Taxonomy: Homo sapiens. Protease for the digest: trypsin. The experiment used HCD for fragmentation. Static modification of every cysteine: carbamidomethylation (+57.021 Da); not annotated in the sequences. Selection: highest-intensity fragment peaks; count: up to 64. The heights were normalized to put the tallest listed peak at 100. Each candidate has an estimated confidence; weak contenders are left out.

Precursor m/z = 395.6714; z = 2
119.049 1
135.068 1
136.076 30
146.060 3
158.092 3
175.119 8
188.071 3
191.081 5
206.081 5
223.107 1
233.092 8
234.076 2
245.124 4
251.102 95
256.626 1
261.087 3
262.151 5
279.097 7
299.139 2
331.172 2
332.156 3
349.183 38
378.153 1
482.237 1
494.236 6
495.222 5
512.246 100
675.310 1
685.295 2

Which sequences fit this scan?
- DYYSSR - 0.99

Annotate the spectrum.
136.076 (imm. Y) | 158.092 (y1-NH3) | 175.119 (y1) | 245.124 (y2-NH3) | 251.102 (a2) | 256.626 (y4²⁺) | 261.087 (b2-H2O) | 262.151 (y2) | 279.097 (b2) | 331.172 (y3-H2O) | 332.156 (y3-NH3) | 349.183 (y3) | 494.236 (y4-H2O) | 495.222 (y4-NH3) | 512.246 (y4) | 675.310 (y5)

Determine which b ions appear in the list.
b2.

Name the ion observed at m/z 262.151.
It is y2 at m/z 262.151: the last 2 residues (SR), charge 1+.

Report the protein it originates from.
Cold-inducible RNA-binding protein (CIRBP, Q14011), residues 140 to 145 (other genes whose proteins hold it: 1).